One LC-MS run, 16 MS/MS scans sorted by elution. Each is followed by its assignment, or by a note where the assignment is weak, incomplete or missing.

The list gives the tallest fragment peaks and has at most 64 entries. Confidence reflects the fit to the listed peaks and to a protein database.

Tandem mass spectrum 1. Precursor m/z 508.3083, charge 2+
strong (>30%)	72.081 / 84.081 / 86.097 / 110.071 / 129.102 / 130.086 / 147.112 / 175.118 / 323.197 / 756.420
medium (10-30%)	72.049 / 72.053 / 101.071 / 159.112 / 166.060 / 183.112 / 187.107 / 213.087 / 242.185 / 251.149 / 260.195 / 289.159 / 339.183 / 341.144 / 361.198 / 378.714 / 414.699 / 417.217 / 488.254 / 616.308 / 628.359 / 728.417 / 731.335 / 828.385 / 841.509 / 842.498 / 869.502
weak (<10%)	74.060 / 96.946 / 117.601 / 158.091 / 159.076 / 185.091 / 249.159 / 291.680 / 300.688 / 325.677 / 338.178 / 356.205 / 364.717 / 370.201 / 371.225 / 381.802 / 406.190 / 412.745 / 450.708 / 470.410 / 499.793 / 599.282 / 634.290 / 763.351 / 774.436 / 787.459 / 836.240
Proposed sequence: no peptide assigned
Neutral mass: 1014.602 Da

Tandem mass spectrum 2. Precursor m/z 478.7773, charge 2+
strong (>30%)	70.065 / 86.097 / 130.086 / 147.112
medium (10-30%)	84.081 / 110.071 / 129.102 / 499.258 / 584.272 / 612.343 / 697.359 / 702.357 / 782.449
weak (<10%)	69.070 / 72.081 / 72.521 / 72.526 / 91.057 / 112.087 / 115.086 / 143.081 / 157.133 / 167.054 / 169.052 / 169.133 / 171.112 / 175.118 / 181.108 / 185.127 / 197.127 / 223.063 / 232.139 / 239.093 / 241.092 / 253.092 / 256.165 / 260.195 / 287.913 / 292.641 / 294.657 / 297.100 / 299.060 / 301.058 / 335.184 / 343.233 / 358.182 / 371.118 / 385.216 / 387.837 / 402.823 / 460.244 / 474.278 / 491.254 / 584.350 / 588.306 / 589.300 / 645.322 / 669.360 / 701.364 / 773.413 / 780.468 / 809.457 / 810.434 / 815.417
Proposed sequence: SNRPELIK
Estimated probability: 30%
Lower-ranked matches: anything else (70%)
Neutral mass: 955.540 Da
Peaks accounted for:
ion	m/z
imm P	70.065
imm K-NH3	84.081
imm L/I	86.097
imm R-NH3	112.087
y1-H2O+	129.102
y1-NH3+	130.086
y1+	147.112
y2+	260.195
b5++	292.641
b3+	358.182
b5+	584.272
a6+	669.360
b6+	697.359
a7+	782.449
b7+	810.434
Further peaks fit a co-eluting peptide: AALGGPGASTR [z=2] - b2+ 143.081, y1+ 175.118, b3+ 256.165, y5+ 491.254, y6+ 588.306, y7+ 645.322

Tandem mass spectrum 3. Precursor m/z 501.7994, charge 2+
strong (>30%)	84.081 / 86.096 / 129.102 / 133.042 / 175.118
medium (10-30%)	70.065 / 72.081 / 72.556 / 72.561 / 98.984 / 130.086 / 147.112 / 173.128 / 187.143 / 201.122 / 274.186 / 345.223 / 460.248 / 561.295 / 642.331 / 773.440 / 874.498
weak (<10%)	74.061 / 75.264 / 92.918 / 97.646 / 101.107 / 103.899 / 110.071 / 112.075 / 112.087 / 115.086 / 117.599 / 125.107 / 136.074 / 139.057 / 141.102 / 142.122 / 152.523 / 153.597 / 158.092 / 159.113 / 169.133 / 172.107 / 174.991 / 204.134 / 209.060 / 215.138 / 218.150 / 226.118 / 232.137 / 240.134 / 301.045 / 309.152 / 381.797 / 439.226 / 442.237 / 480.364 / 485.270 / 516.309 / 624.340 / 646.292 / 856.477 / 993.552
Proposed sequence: KTGTVIEVR
Estimated probability: 85%
Lower-ranked matches: anything else (15%)
Modifications: none; Precursor mass error: -2.7 ppm; Intensity explained: 39%; Bonds covered: 5 of 8; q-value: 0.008; Source protein: Aklaviketone reductase (NITMOv2_2254, A0A0K2GCI7); Neutral mass: 1001.584 Da; Order not fixed by the main ion series: G3-V5, I6-E7
Peaks accounted for:
ion	m/z
imm V	72.081
imm T	74.061
imm K-NH3	84.081
imm L/I	86.096
a1+	101.107
imm R-NH3	112.087
y1-NH3+	158.092
y1+	175.118
y2+	274.186
y4+	516.309
y7+	773.440
y8-H2O+	856.477
y8+	874.498

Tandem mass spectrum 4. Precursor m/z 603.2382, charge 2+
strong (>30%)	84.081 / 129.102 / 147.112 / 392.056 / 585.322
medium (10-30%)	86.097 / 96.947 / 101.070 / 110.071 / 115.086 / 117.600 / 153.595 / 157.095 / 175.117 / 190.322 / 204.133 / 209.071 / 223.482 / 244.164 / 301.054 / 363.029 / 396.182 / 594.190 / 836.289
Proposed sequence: no reliable match
Neutral mass: 1204.462 Da

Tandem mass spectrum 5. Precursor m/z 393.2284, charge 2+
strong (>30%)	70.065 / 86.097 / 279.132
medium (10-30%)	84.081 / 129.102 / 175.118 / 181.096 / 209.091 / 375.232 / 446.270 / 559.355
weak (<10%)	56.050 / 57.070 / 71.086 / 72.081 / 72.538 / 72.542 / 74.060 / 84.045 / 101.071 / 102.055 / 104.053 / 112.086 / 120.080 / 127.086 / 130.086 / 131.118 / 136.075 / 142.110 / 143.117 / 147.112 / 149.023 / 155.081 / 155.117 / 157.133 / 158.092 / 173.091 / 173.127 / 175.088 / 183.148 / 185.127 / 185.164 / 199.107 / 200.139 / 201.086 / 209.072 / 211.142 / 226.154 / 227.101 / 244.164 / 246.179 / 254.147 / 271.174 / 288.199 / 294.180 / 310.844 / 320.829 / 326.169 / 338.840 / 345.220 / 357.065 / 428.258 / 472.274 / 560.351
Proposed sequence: EPLASIR
Estimated probability: 90%
Lower-ranked matches: -
Modifications: none; Precursor mass error: -2.6 ppm; Intensity explained: 57%; Bonds covered: 5 of 6; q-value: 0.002; Source protein: histidine kinase (NITMOv2_0569, A0A0K2G7U8); Neutral mass: 784.442 Da; Order not fixed by the main ion series: E1-P2
Peaks accounted for:
ion	m/z
imm P	70.065
imm E-H2O	84.045
imm L/I	86.097
a1+	102.055
imm R-NH3	112.086
int. LA-CO	157.133
y1-NH3+	158.092
y1+	175.118
int. PL-CO	183.148
int. LA	185.127
a2+	199.107
b2-H2O+	209.091
int. PL	211.142
b2+	227.101
y2-NH3+	271.174
y2+	288.199
y3+	375.232
y4-H2O+	428.258
y4+	446.270
y5+	559.355

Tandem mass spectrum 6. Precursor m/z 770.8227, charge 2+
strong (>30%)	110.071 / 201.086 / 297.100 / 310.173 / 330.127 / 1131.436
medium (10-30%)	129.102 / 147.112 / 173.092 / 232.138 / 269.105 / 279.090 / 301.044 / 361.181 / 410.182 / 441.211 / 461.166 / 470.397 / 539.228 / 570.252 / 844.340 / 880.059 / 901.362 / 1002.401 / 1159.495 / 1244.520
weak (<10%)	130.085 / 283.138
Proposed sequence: no confident match
Neutral mass: 1539.631 Da

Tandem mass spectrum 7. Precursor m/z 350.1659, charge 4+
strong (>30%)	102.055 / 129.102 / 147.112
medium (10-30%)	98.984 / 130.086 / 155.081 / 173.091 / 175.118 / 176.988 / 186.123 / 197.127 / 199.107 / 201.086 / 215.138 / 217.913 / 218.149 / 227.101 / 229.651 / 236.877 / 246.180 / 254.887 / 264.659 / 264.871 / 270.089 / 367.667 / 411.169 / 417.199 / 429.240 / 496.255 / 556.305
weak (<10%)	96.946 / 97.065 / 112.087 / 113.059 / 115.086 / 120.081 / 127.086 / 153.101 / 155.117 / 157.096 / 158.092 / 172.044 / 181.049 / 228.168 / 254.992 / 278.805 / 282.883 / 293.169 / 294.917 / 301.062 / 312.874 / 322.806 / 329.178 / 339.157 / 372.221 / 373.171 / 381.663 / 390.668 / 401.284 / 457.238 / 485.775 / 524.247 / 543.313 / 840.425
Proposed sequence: none found
Neutral mass: 1396.634 Da

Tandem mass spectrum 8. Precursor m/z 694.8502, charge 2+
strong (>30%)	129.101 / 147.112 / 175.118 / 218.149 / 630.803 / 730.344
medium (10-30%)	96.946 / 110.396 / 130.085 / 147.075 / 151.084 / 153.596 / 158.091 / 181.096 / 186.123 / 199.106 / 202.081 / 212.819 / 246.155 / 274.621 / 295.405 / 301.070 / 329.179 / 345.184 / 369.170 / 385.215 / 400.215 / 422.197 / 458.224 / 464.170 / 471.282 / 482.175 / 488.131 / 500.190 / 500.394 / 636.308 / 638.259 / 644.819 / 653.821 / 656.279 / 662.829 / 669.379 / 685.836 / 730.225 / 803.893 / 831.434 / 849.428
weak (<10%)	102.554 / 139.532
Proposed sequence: no reliable match
Neutral mass: 1387.686 Da

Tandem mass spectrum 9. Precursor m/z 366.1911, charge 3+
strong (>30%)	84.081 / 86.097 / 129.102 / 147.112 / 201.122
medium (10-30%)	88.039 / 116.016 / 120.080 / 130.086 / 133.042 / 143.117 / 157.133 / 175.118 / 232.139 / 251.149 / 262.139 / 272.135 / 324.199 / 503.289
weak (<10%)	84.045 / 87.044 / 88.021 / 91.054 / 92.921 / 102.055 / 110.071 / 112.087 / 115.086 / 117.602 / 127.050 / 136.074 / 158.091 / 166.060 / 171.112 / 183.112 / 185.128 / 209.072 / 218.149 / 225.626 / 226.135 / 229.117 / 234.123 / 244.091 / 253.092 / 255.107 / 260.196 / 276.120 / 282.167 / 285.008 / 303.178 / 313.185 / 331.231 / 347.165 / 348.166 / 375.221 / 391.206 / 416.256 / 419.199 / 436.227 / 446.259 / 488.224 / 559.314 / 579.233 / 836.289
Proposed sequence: IHDLDGDALK
Estimated probability: 95%
Lower-ranked matches: -
Modifications: none; Precursor mass error: -4.2 ppm; Intensity explained: 40%; Bonds covered: 5 of 9; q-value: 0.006; Source protein: Uncharacterized protein (NITMOv2_0261, A0A0K2G6Z1); Neutral mass: 1095.551 Da; Order not fixed by the main ion series: I1-H2, D3-G6
Peaks accounted for:
ion	m/z
imm K-NH3	84.081
imm L/I	86.097
imm D	88.039
imm H	110.071
y1-H2O+	129.102
y1-NH3+	130.086
y1+	147.112
int. GDA	244.091
b2+	251.149
y2+	260.196
y3+	331.231
b3-H2O+	348.166
y4+	446.259

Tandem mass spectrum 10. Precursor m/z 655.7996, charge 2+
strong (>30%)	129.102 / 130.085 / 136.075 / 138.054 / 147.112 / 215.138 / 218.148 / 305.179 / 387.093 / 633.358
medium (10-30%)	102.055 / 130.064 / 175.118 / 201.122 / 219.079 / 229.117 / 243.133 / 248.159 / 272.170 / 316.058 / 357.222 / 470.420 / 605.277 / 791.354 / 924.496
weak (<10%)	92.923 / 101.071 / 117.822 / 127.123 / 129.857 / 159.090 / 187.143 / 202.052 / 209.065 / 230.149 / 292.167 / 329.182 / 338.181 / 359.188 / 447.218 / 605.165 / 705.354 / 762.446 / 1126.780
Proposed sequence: none found
Neutral mass: 1309.585 Da

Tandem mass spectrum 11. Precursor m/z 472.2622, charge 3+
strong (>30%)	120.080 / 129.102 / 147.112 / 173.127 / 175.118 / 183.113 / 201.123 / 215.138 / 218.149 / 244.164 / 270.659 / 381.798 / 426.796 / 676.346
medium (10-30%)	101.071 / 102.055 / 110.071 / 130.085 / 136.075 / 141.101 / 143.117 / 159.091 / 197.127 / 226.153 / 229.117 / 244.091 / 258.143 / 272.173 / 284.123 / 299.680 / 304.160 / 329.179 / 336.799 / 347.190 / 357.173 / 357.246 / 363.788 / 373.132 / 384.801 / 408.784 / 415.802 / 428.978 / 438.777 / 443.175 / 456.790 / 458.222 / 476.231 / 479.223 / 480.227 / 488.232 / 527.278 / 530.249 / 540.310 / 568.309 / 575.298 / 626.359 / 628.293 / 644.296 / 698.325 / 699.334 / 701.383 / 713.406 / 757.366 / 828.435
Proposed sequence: GVDVRVLTDRER
Estimated probability: 65%
Lower-ranked matches: anything else (35%)
Neutral mass: 1413.765 Da
Peaks accounted for:
ion	m/z
imm E	102.055
a2+	129.102
y1+	175.118
y2+	304.160
b6+	626.359

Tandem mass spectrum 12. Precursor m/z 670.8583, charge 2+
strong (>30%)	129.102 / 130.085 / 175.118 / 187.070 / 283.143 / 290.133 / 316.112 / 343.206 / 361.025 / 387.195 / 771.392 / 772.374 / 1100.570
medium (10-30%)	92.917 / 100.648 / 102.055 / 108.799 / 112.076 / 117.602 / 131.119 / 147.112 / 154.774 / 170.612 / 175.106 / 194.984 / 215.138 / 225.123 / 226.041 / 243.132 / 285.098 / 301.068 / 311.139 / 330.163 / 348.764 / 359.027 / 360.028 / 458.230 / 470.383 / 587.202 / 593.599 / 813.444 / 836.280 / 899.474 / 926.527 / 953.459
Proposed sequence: ADEVIGRPDQLK
Estimated probability: 85%
Lower-ranked matches: anything else (15%)
Modifications: none; Precursor mass error: -5.6 ppm; Intensity explained: 29%; Bonds covered: 6 of 11; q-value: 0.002; Source protein: protein-glutamate O-methyltransferase (NITMOv2_3903, A0A0K2GH53); Neutral mass: 1339.702 Da; Order not fixed by the main ion series: A1-D2, G6-D9, Q10-L11
Peaks accounted for:
ion	m/z
imm E	102.055
y1-H2O+	129.102
y1-NH3+	130.085
y1+	147.112
b2+	187.070
b3+	316.112
y7+	813.444
y8+	926.527
b9+	953.459

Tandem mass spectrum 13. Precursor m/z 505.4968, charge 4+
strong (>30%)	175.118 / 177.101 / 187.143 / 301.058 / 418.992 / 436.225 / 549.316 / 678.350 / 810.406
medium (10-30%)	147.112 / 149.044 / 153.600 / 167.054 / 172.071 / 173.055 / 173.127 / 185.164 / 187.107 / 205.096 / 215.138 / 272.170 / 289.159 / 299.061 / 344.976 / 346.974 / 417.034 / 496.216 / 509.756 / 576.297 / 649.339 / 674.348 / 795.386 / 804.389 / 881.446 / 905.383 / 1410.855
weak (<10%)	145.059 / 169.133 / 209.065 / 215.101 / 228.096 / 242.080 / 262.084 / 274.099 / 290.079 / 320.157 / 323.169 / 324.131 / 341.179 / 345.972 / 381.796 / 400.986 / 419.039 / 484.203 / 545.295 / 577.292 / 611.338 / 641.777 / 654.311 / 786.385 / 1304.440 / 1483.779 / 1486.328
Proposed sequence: DGTIDVIATDHAPHATQEK
Estimated probability: 90%
Lower-ranked matches: -
Modifications: none; Precursor mass error: -6.1 ppm; Intensity explained: 12%; Bonds covered: 7 of 18; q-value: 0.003; Source protein: Dihydroorotase (pyrC, A0A0K2GFT9); Neutral mass: 2017.958 Da; Order not fixed by the main ion series: D1-G2, I4-D10, P13-H14, A15-E18
Peaks accounted for:
ion	m/z
a2+	145.059
y1+	147.112
b2+	173.055
b3+	274.099
b5-H2O+	484.203
y9++	509.756
y5+	576.297
y7+	810.406
y8+	881.446

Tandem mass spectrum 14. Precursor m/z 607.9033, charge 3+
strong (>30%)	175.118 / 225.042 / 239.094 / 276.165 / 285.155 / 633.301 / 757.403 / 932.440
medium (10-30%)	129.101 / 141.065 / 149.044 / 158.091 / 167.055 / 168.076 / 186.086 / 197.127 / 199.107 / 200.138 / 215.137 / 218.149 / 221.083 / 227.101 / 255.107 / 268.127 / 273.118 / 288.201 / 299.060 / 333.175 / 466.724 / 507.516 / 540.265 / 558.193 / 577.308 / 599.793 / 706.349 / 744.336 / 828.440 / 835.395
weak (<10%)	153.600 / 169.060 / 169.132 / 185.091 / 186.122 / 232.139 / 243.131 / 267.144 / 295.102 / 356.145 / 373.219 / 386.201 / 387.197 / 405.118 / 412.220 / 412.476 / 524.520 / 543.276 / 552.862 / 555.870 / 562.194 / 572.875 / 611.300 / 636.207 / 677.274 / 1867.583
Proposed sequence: no reliable match
Neutral mass: 1820.688 Da

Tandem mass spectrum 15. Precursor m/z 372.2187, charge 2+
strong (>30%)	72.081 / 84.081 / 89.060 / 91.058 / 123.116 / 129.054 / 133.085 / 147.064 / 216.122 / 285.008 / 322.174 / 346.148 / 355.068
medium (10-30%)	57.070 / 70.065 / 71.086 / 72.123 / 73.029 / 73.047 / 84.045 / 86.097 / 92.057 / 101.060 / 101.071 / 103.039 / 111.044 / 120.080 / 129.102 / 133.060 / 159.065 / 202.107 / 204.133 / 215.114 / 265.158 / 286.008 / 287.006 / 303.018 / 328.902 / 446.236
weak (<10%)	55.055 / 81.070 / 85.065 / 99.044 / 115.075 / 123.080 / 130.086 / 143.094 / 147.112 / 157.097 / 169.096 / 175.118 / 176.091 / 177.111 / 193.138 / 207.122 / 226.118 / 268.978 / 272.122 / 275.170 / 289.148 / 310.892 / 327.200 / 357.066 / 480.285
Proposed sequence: no reliable match
Neutral mass: 742.423 Da

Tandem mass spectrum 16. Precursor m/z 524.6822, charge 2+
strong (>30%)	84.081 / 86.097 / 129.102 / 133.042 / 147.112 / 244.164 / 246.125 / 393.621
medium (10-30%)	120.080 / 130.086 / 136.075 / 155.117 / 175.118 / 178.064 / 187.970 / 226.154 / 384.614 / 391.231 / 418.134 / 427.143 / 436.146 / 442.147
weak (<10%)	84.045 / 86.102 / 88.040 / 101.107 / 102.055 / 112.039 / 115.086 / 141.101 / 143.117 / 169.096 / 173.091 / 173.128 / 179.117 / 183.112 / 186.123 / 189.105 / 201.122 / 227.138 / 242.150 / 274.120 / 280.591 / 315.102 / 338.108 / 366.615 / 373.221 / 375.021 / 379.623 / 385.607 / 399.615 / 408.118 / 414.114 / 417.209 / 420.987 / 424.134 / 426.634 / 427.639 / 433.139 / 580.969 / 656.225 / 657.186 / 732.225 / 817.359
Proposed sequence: unidentified
Neutral mass: 1047.350 Da

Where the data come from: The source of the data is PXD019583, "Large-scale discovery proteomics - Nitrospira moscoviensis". Species of origin: Nitrospira moscoviensis. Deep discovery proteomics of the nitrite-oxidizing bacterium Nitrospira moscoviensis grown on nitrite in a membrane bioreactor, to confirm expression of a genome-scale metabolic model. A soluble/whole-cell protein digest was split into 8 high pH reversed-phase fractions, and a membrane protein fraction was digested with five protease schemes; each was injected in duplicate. Recorded for this sample: run type: fraction series; strain: M-1; genome: NZ_CP011801.1; material: cells; medium: NOB mineral salts medium with nitrite; setting: membrane bioreactor, steady state; extract: soluble protein fraction, high pH reversed-phase fractionated; fraction: high pH fraction 2. Enzyme used for proteolysis: trypsin. Spectra from Q Exactive.